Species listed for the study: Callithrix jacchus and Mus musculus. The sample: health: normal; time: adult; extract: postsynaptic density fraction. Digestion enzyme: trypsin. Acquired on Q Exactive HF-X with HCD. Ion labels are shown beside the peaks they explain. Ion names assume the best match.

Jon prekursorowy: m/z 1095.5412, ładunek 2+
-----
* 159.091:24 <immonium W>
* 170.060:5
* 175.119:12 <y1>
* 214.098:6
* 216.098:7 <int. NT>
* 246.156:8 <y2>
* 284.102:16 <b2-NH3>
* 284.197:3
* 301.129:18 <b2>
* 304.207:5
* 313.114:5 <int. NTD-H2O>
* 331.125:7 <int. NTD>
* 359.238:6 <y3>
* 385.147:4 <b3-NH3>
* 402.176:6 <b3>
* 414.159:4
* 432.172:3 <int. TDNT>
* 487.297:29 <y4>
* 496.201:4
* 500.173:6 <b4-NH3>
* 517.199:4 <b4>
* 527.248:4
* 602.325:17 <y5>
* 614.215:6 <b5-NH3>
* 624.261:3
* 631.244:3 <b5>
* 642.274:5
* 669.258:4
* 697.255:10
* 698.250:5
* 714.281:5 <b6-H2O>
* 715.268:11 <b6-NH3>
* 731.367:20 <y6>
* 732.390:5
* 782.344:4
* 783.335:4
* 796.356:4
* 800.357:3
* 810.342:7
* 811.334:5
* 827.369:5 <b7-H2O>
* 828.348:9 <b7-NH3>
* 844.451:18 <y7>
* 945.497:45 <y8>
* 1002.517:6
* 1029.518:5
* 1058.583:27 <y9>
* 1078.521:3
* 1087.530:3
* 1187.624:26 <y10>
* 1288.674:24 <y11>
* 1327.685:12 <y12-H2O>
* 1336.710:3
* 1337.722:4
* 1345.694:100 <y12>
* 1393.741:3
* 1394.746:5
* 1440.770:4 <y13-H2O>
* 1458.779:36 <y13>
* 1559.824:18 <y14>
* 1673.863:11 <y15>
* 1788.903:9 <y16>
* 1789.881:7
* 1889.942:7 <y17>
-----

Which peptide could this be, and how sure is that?
  WNTDNTLGTEITLEDQLAR - 0.99

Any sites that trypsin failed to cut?
Zero missed sites.